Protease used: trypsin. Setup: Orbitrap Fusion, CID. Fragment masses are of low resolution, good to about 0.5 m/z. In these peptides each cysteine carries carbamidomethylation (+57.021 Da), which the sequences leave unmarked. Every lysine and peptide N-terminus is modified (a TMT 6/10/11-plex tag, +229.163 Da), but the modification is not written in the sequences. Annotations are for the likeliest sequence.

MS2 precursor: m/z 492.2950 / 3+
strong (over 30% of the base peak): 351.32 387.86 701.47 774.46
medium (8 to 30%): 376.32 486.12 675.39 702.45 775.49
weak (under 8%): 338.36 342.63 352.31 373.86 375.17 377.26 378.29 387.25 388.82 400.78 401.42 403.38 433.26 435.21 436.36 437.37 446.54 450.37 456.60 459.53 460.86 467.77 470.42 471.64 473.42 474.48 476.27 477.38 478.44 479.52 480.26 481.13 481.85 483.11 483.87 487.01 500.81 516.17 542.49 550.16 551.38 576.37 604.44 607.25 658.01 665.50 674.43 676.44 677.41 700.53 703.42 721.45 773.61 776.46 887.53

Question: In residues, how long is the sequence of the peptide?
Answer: It has 9 residues.

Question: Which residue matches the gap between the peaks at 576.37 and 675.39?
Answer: Measured gap 99.02 versus residue mass 99.07: a match to valine (V).

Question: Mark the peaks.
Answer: y1 +K 376.32, y3 +LD 604.44, y4 +P 701.47, y4 2+ 351.32, b3 +SMQ 576.37, b4 +V 675.39, b5 +V 774.46, b5 2+ 387.86, y1 13C 377.26, b4 13C 676.44, y4 13C 702.45, b5 13C 775.49

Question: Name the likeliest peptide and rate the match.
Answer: SMQVVPLDK
Conf.: near certain

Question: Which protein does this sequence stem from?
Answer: Guanine nucleotide-binding protein-like 3 (GNL3, Q9BVP2), residues 291 to 299.